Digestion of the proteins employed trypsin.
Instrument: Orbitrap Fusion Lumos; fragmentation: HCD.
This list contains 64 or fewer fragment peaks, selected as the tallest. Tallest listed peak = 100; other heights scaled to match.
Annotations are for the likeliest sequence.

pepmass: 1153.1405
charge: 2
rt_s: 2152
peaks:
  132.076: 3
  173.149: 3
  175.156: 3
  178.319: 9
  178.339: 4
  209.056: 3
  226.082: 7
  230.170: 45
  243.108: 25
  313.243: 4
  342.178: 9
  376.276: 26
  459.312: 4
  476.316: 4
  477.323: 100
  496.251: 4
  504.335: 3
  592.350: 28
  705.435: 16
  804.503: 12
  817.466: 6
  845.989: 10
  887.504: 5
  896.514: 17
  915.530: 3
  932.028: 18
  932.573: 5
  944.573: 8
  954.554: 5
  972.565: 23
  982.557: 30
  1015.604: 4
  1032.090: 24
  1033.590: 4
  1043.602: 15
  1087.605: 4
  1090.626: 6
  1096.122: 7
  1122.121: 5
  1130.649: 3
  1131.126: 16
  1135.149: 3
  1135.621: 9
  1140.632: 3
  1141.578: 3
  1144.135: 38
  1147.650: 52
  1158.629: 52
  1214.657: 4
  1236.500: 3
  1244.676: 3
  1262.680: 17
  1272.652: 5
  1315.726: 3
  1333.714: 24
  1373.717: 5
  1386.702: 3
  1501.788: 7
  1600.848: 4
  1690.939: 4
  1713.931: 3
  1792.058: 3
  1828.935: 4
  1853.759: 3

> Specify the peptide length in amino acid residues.
It has 18 residues.

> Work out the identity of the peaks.
  376.276 y1 +K[+229.1629]
  477.323 y2 +T
  592.350 y3 +D
  705.435 y4 +I
  804.503 y5 +V
  1090.626 y8 +GTQ
  1147.650 y9 +G
  1262.680 y10 +D
  1333.714 y11 +A
  845.989 y12^2 +K[+229.1629]
  896.514 y13^2 +T
  932.028 y14^2 +A
  982.557 y15^2 +T
  1032.090 y16^2 +V
  1096.122 y17^2 +Q
  243.108 b2 +NQ
  342.178 b3 +V
  972.565 b7
  1043.602 b8 +A
  1158.629 b9 +D
  1373.717 b12 +GGT
  1501.788 b13 +Q
  1600.848 b14 +V
  1713.931 b15 +I
  459.312 y2-H2O
  915.530 y6-NH3
  1015.604 y7-H2O
  1244.676 y10-H2O
  887.504 y13-H2O^2
  1087.605 y17-NH3^2
  226.082 b2-NH3
  496.251 b5-H2O
  954.554 b7-H2O
  944.573 a7
  1144.135 precursor-H2O^2
  230.170 cleaved tag

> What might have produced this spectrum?
NQVTATK[+229.1629]ADGGTQVIDTK[+229.1629]
Confidence: secure

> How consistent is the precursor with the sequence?
From the calculated m/z, 1153.1418, an error of -1.1 ppm follows.

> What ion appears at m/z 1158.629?
m/z 1158.629 is identified as b9, representing the first 9 residues (NQVTATKAD), charge 1+.